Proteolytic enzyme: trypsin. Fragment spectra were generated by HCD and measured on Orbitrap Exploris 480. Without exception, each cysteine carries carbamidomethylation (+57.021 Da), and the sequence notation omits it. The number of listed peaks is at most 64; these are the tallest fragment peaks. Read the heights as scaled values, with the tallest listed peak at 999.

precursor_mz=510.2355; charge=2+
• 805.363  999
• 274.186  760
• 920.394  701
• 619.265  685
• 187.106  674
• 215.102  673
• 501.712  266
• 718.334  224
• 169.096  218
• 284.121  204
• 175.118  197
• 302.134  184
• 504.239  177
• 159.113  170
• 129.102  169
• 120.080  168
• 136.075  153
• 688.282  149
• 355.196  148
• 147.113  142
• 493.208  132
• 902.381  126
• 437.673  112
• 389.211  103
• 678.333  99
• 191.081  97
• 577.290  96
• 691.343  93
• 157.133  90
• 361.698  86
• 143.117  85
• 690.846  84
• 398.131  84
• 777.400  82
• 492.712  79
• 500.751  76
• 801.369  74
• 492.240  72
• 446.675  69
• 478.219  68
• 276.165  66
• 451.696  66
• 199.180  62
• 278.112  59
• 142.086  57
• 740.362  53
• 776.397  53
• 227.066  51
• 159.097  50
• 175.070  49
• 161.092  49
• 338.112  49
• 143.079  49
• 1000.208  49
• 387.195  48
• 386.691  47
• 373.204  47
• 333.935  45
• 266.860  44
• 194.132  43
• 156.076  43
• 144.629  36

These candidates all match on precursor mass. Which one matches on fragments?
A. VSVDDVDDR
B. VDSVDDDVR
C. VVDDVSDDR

Candidate B, VDSVDDDVR.

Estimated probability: 0.99
Annotation:
175.118,y1
187.106,a2
215.102,b2
274.186,y2
284.121,b3-H2O
302.134,b3
389.211,y3
451.696,y8-H2O^2
504.239,y4
619.265,y5
718.334,y6
805.363,y7
902.381,y8-H2O
920.394,y8